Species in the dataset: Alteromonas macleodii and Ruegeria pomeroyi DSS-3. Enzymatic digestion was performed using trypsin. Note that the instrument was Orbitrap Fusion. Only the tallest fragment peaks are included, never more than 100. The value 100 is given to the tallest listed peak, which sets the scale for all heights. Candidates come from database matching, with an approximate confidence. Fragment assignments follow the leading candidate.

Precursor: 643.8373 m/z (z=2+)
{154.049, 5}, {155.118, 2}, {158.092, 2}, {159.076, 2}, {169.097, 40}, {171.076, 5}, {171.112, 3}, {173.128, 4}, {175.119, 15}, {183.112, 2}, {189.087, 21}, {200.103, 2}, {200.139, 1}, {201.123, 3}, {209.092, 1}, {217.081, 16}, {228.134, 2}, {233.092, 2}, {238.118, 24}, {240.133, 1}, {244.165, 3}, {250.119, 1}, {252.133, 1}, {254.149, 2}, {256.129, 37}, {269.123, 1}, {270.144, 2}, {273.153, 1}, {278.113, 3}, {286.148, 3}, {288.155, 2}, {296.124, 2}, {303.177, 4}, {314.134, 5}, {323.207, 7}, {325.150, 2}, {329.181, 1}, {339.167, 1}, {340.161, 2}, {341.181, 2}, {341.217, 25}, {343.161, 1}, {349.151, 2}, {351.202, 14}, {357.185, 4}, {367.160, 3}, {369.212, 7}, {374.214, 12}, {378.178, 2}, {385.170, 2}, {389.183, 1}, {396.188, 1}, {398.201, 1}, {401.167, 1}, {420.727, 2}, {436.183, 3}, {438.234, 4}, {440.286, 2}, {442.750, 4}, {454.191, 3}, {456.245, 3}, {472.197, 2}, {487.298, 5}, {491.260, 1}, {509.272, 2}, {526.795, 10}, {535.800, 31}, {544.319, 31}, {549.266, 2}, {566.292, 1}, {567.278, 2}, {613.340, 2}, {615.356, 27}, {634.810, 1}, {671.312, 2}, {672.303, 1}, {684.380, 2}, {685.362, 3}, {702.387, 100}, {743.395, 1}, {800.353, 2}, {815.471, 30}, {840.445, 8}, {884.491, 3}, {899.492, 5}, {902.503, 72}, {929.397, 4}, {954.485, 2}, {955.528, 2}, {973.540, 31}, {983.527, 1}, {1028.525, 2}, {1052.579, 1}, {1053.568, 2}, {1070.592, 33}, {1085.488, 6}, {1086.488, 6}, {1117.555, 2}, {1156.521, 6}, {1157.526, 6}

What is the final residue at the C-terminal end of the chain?
Arginine (R)

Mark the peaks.
175.119: y1
303.177: y2
374.214: y3
487.298: y4
544.319: y5
615.356: y6
702.387: y7
815.471: y8
902.503: y9
973.540: y10
1070.592: y11
535.800: y11++
217.081: b2
314.134: b3
385.170: b4
158.092: y1-NH3
286.148: y2-NH3
357.185: y3-NH3
684.380: y7-H2O
685.362: y7-NH3
884.491: y9-H2O
442.750: y9-H2O++
955.528: y10-H2O
1052.579: y11-H2O
1053.568: y11-NH3
526.795: y11-H2O++
296.124: b3-H2O
367.160: b4-H2O
454.191: b5-H2O
567.278: b6-H2O
189.087: a2
159.076: internal-AS
169.097: internal-PA
173.128: internal-SI-CO
183.112: internal-SI-H2O
200.103: internal-AQ
201.123: internal-SI
238.118: internal-PAS-H2O
256.129: internal-PAS
270.144: internal-SIS-H2O
288.155: internal-SIS
329.181: internal-ISAG
369.212: internal-PASI
456.245: internal-PASIS

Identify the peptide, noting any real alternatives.
SEPASISAGIAQR
Est. probability: 0.99
Next best: nothing close
Likely co-fragmented peptide: AVYNPTSDVPPK [z=2] - b2 171.112, y2 244.165, y3 341.217, y4 440.286, y7 743.395, y8 840.445, y9 954.485, y10 1117.555